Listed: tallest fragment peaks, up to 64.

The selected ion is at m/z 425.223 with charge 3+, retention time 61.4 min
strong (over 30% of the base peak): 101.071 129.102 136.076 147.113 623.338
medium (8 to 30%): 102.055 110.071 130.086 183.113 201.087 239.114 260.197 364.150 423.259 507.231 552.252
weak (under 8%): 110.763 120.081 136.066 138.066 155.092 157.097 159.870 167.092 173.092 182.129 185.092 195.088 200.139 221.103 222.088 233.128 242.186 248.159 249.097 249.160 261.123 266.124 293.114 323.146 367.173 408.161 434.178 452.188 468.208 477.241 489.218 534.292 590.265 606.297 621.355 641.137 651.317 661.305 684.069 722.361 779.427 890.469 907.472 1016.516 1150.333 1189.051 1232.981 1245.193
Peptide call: ATH(+57.02)QGVAEYLK
Probability correct: 65%
Alternative assignments: (+57.02)-ATHQGVAEYLK (confidence 25%)
Measured neutral mass: 1272.647 Da
Fragment annotation (first sequence): 101.071 (imm Q), 102.055 (imm E), 110.071 (imm H), 129.102 (y1-H2O+), 130.086 (y1-NH3+), 136.076 (imm Y), 147.113 (y1+), 157.097 (internal GV), 173.092 (b2+), 201.087 (internal AE), 239.114 (b4-H2O++), 242.186 (y2-H2O+), 260.197 (y2+), 293.114 (internal EY), 323.146 (internal H(+57.02)Q), 364.150 (internal AEY), 367.173 (b3+), 423.259 (y3+), 534.292 (y4-H2O+), 552.252 (b5+), 623.338 (y5+), 651.317 (b6+), 722.361 (b7+), 779.427 (y7+), 890.469 (y8-NH3+)

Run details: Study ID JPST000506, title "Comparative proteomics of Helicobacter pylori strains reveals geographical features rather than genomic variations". Experimental condition: organism: Helicobacter pylori. Protein cleavage by trypsin.